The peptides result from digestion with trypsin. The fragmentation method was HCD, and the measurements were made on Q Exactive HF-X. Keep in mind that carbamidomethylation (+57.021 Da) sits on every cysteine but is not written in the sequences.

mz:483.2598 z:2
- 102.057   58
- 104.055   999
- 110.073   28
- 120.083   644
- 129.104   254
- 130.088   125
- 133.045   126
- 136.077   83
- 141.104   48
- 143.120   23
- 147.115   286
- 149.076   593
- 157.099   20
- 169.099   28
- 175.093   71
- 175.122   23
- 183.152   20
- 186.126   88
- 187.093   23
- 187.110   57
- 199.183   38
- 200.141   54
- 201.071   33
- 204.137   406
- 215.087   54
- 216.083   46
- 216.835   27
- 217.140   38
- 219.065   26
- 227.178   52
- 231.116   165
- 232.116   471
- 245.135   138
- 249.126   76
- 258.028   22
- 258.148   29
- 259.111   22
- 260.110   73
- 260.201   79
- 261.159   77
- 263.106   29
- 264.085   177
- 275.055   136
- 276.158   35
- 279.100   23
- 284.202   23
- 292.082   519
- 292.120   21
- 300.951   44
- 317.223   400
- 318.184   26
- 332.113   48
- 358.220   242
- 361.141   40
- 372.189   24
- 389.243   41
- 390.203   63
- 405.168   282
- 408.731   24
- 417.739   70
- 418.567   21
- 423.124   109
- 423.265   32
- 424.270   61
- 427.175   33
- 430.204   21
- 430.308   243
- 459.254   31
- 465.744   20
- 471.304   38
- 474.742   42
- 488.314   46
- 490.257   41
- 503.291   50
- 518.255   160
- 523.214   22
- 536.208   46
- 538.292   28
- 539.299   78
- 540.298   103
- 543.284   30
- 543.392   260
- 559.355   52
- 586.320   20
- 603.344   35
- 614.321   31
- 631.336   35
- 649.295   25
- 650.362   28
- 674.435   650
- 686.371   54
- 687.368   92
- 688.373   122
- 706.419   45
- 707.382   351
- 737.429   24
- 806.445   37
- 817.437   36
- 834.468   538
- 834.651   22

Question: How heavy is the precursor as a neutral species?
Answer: 964.505 Da, found by subtracting 1.00728 from the m/z and multiplying the difference by 2.

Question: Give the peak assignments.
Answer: immonium M at 104.055, y6 at 674.435, y7 at 834.468, b2 at 292.082, y2 at 204.137, y3 at 317.223, y1 at 147.115, int(CML) at 405.168, y5 at 543.392, y1-H2O at 129.104, y4 at 430.308, int(MLL) at 358.220, a2 at 264.085, int(CMLL) at 518.255, int(ML) at 245.135, immonium C(cam) at 133.045, y1-NH3 at 130.088, b3 at 423.124, y2-H2O at 186.126, y7++ at 417.739, y2-NH3 at 187.110, int(LL) at 227.178, b4 at 536.208, precursor-NH3++ at 474.742, int(LL-CO) at 199.183, int(MLLL) at 471.304, int(ML-CO) at 217.140, y7-NH3 at 817.437, b5 at 649.295, int(LLG) at 284.202

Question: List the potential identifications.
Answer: MCMLLLGK 0.99

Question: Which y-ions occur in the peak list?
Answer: y1, y2, y3, y4, y5, y6 and y7.

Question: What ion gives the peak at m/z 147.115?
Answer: m/z 147.115, ion y1, the last residue (K), charge 1+.

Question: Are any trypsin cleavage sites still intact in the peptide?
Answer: Zero missed sites.

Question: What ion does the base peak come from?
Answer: The ion at m/z 104.055 is immonium M, corresponding to the immonium ion of methionine.